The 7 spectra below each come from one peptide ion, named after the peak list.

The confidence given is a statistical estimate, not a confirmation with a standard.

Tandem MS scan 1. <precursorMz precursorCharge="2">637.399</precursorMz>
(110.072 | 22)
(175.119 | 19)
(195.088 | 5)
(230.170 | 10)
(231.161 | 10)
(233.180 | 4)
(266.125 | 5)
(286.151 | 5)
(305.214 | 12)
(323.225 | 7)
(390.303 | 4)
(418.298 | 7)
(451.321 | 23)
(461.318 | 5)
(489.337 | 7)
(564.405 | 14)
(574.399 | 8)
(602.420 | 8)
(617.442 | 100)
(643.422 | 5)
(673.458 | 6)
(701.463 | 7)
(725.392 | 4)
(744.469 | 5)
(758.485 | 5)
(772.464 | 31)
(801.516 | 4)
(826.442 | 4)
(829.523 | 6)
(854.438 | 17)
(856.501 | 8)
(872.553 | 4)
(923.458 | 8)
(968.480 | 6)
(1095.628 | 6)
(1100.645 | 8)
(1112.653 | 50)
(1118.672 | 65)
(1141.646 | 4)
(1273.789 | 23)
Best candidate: [TMTpro]-LALAQAVQR
Estimated confidence: 90%
Matched intensity: 20%
From protein: C-1-tetrahydrofolate synthase, cytoplasmic (MTHFD1, P11586)
Location: 796-804
Residues whose order the peaks leave open: V7-Q8
Peak annotations: y1 (175.119), y8 (856.501), b1 (418.298), b2 (489.337), b3 (602.420), b4 (673.458), b5 (801.516), b6 (872.553), y2-NH3 (286.151), a1 (390.303), p (1273.789), cleaved tag (305.214)

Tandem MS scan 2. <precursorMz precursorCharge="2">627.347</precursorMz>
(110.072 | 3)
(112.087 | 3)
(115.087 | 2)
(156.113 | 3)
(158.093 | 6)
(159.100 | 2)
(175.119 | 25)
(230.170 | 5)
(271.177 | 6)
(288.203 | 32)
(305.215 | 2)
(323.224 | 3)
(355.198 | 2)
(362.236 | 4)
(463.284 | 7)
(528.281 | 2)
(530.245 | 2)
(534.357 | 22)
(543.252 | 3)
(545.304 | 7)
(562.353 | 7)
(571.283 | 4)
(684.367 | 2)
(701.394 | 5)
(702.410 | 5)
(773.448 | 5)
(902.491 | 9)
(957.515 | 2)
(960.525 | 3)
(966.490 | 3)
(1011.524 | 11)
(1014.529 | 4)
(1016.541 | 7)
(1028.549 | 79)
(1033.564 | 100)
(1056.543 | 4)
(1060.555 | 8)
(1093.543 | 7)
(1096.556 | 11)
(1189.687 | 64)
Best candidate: [TMTpro]-GTVM[Oxidation]GAELR
Estimated confidence: 98%
Matched intensity: 30%
Residues whose order the peaks leave open: G5-E7
Peak annotations: y1 (175.119), y2 (288.203), y5 (545.304), b1 (362.236), b2 (463.284), b3 (562.353), b7 (966.490), y1-NH3 (158.093), y2-NH3 (271.177), y5-NH3 (528.281), b5-CH4SO (702.410), b6-CH4SO (773.448), b7-CH4SO (902.491), a3 (534.357), R-NH3 immonium (112.087), cleaved tag (305.215)

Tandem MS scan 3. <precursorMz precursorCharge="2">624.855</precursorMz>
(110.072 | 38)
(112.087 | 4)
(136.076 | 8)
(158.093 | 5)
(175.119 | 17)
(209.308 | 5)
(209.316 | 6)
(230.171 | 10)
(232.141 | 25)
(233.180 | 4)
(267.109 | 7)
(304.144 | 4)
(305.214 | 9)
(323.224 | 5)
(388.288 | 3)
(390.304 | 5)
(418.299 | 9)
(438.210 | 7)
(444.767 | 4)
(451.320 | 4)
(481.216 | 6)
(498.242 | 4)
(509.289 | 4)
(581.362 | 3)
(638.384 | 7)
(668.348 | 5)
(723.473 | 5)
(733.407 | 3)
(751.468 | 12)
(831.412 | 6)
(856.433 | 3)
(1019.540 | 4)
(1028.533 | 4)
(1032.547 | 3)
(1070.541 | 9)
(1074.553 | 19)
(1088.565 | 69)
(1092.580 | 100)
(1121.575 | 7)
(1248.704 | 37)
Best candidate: [TMTpro]-LYGLHEGR
Estimated confidence: 99%
Matched intensity: 44%
From protein: Tenascin-X (TNXB, P22105)
Residues whose order the peaks leave open: none
Peak annotations: y1 (175.119), y2 (232.141), y4 (498.242), y6 (668.348), y7 (831.412), b1 (418.299), b2 (581.362), b3 (638.384), b4 (751.468), b5++ (444.767), b6++ (509.289), y1-NH3 (158.093), y4-NH3 (481.216), a1 (390.304), a4 (723.473), p (1248.704), H immonium (110.072), R-NH3 immonium (112.087), Y immonium (136.076), cleaved tag (305.214)

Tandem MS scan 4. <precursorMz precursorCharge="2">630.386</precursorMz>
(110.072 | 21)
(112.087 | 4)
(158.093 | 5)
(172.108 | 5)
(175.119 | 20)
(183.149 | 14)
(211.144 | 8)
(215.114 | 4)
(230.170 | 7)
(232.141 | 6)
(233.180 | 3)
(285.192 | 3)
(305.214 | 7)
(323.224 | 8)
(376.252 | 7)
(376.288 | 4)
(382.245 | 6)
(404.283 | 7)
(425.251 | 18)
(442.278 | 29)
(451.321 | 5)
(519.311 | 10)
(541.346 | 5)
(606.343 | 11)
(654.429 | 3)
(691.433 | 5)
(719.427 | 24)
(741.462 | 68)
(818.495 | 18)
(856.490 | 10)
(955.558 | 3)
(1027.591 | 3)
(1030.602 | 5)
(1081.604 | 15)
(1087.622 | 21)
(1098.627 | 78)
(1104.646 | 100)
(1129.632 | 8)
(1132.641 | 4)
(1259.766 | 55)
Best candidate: [TMTpro]-VDSLVPIGR
Estimated confidence: 99%
Matched intensity: 49%
From protein: ATP synthase F(1) complex subunit alpha, mitochondrial (ATP5F1A, P25705)
Location: 196-204
Residues whose order the peaks leave open: P6-I7
Peak annotations: y1 (175.119), y2 (232.141), y4 (442.278), y5 (541.346), y6 (654.429), y7 (741.462), y8 (856.490), b1 (404.283), b2 (519.311), b3 (606.343), b4 (719.427), b5 (818.495), y1-NH3 (158.093), y2-NH3 (215.114), y4-NH3 (425.251), a1 (376.288), a4 (691.433), p (1259.766), R-NH3 immonium (112.087), cleaved tag (305.214)

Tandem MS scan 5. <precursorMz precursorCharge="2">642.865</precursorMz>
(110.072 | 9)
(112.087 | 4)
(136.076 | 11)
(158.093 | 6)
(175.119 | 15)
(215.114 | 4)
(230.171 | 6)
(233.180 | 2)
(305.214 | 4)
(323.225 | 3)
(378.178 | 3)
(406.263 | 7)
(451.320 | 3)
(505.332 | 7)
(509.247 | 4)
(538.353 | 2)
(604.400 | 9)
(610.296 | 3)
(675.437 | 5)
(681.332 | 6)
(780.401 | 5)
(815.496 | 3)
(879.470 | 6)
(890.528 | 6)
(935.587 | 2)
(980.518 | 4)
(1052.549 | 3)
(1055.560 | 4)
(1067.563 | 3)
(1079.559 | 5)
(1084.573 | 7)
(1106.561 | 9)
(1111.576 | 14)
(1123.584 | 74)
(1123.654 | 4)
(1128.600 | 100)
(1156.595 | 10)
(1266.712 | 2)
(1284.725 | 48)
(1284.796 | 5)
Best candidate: [TMTpro]-TVVATGGYGR
Estimated confidence: 99%
Matched intensity: 37%
From protein: Succinate dehydrogenase [ubiquinone] flavoprotein subunit, mitochondrial (SDHA, P31040)
Location: 252-261
Residues whose order the peaks leave open: Y8-G9
Peak annotations: y1 (175.119), y5 (509.247), y6 (610.296), y7 (681.332), y8 (780.401), y9 (879.470), b1 (406.263), b2 (505.332), b3 (604.400), b4 (675.437), b7 (890.528), y1-NH3 (158.093), y2-NH3 (215.114), y3-NH3 (378.178), b6-H2O (815.496), p (1284.725), R-NH3 immonium (112.087), Y immonium (136.076), cleaved tag (305.214)

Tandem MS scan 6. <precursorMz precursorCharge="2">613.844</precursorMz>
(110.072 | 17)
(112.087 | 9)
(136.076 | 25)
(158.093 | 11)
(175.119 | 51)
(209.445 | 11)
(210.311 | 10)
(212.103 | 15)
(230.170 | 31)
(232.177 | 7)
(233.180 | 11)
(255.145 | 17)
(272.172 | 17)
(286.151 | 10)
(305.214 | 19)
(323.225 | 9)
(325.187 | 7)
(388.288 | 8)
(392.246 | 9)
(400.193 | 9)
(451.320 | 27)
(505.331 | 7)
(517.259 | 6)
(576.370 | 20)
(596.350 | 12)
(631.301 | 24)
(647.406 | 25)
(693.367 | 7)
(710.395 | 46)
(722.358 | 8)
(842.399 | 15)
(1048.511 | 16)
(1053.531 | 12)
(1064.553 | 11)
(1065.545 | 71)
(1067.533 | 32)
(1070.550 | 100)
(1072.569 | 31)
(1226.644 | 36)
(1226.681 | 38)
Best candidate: [TMTpro]-SLAAYNQR
Estimated confidence: 99%
Matched intensity: 29%
From protein: Programmed cell death 6-interacting protein (PDCD6IP, Q8WUM4)
Location: 366-373
Residues whose order the peaks leave open: Y5-Q7
Peak annotations: y1 (175.119), y6 (722.358), b1 (392.246), b2 (505.331), b3 (576.370), b4 (647.406), y1-NH3 (158.093), y2-NH3 (286.151), y3-NH3 (400.193), p (1226.681), R-NH3 immonium (112.087), Y immonium (136.076), cleaved tag (305.214)

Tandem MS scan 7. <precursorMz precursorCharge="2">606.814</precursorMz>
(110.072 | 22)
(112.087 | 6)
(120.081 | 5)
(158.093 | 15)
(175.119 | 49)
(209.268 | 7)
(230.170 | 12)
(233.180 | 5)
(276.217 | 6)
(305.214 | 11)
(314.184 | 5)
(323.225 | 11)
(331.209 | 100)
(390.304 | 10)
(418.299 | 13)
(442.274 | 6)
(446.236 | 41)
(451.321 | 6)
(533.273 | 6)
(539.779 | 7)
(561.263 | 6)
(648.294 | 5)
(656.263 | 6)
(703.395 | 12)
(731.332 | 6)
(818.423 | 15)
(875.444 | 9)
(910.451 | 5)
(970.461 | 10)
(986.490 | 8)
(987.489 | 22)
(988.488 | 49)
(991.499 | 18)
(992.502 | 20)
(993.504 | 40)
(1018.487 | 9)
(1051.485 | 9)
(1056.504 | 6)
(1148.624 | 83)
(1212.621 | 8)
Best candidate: [TMTpro]-LM[Oxidation]SDN[Deamidated]GVR
Estimated confidence: 99%
Matched intensity: 45%
From protein: Succinate--CoA ligase [GDP-forming] subunit beta, mitochondrial (SUCLG2, Q96I99)
Location: 48-55
Residues whose order the peaks leave open: G6-V7
Peak annotations: y1 (175.119), y3 (331.209), y4 (446.236), y5 (561.263), y6 (648.294), b1 (418.299), y1-NH3 (158.093), y3-NH3 (314.184), y7-CH4SO (731.332), b4-CH4SO (703.395), b5-CH4SO (818.423), b6-CH4SO (875.444), a1 (390.304), p (1212.621), R-NH3 immonium (112.087), cleaved tag (305.214)

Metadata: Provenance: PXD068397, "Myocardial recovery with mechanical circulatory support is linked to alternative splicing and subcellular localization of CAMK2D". The sample is from Homo sapiens. enzyme=trypsin. These spectra were measured on Q Exactive HF-X. Processing: isotope clusters collapsed and converted to charge 1; other peaks left as measured.